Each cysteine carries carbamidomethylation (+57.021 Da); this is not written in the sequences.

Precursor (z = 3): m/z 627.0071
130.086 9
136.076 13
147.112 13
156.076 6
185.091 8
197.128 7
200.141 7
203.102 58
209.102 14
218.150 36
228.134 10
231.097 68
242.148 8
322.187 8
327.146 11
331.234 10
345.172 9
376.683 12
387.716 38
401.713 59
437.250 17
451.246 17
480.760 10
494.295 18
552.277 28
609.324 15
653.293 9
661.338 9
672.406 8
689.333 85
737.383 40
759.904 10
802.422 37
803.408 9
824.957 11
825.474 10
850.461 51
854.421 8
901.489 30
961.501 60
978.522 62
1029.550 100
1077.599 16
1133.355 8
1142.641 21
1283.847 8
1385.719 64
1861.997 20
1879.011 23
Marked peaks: 130.086 = y(1)-NH3+ | 136.076 = immonium Y | 147.112 = y(1)+ | 200.141 = y(2)-H2O+ | 203.102 = a(2)+ | 209.102 = internal HA | 218.150 = y(2)+ | 228.134 = internal VQ | 231.097 = b(2)+ | 242.148 = internal QL | 322.187 = internal IHA | 331.234 = y(3)+ | 345.172 = b(6)++ | 401.713 = b(7)++ | 451.246 = b(8)++ | 480.760 = y(8)-H2O++ | 494.295 = y(4)+ | 552.277 = b(5)+ | 609.324 = y(5)+ | 661.338 = a(6)+ | 689.333 = b(6)+ | 737.383 = y(6)+ | 759.904 = y(13)-NH3++ | 802.422 = b(7)+ | 824.957 = y(14)++ | 850.461 = y(7)+ | 901.489 = b(8)+ | 961.501 = y(8)-NH3+ | 978.522 = y(8)+ | 1029.550 = b(9)+ | 1077.599 = y(9)+ | 1142.641 = b(10)+ | 1385.719 = b(12)+ | 1879.011 = precursor+
Top candidate: TEIHAHLVQLQDYLAK - high, 99%
Modified residues: none
Formula: C85H135N23O25
Theoretical neutral mass: 1877.9999 Da
Precursor error: -0.3 ppm
Explained intensity: 85%
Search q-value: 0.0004
Protein: Uncharacterized protein (NEMVEDRAFT_v1g248130, A7SYQ0)
Protein's organism: Nematostella vectensis
Stretches of unproven order: T1-E2, I3-A5

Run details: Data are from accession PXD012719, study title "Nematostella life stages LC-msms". Sample from Nematostella vectensis. Proteins were subjected to digestion with trypsin. The mass spectrometer was Q Exactive. Fragments with a clear isotope pattern were recalculated as singly charged ions.